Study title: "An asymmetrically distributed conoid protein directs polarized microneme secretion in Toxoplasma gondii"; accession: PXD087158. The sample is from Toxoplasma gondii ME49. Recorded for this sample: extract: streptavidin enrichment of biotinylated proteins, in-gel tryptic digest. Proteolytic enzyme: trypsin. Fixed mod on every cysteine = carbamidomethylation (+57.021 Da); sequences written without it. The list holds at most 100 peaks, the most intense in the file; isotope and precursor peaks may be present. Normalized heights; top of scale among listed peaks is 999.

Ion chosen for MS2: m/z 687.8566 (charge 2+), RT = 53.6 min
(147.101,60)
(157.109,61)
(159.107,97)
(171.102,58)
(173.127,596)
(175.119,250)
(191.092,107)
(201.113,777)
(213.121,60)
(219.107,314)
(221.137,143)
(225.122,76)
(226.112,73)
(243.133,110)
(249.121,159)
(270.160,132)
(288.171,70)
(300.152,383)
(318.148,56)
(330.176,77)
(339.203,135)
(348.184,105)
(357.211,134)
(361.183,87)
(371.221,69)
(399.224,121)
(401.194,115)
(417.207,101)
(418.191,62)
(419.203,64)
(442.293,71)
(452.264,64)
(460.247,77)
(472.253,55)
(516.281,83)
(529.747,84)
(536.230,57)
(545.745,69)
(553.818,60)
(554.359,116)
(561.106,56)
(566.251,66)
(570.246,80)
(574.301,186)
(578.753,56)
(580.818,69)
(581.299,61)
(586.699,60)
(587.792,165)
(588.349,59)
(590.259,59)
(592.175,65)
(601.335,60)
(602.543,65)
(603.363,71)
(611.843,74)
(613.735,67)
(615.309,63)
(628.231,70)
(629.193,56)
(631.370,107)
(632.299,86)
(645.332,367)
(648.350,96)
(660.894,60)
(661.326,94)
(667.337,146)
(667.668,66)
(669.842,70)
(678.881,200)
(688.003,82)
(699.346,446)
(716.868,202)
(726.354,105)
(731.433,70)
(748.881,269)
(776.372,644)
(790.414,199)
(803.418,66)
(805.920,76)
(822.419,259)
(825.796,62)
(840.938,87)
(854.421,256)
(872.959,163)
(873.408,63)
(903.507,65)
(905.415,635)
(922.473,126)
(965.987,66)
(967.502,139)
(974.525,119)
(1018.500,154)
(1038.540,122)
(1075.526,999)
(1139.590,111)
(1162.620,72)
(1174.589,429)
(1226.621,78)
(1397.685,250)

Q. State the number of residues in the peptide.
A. Residues: 13.

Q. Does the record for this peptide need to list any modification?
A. Negative.

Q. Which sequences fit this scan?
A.
* SIVGLEMANVADR (almost certain)

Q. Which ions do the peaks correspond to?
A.
y1 175.119
y3 361.183
y4 460.247
y5 574.301
y6 645.332
y7 776.372
y8 905.415
y9 1018.500
y10 1075.526
y11 1174.589
b4 357.211
y1-H2O 157.109
y10-NH3 2+ 529.747
b4-H2O 339.203
a2 173.127
VGLE internal 399.224